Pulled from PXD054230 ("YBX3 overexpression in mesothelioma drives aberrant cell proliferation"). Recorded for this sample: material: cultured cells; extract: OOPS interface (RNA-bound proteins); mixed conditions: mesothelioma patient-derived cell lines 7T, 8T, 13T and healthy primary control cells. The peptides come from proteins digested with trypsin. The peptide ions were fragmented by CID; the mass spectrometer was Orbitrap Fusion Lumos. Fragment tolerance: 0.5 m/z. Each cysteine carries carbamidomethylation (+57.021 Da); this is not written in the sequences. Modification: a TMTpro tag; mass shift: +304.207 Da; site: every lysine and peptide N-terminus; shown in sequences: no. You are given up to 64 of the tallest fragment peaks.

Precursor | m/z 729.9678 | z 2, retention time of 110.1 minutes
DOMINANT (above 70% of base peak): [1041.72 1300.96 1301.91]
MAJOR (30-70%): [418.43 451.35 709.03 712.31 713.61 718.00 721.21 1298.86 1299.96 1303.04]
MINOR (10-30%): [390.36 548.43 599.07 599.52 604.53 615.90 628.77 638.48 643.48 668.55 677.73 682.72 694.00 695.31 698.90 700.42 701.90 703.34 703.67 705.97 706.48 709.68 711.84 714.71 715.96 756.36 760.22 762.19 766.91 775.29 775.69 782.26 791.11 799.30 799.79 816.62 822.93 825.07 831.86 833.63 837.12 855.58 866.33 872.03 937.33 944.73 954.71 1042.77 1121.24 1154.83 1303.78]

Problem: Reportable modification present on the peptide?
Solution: The answer is no.

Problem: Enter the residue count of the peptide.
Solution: Its length is 10 residues.

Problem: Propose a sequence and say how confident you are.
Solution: ISVVIQNILR, firm, 98%

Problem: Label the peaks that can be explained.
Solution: a1 390.36; b1 418.43; b3 604.53; y5 643.48; b4 703.34; precursor-H2O 2+ 721.21; y6 756.36; b5 816.62; y7 855.58; b6 944.73; y8 954.71; y9 1041.72; y9 M+1 1042.77; b8-NH3 1154.83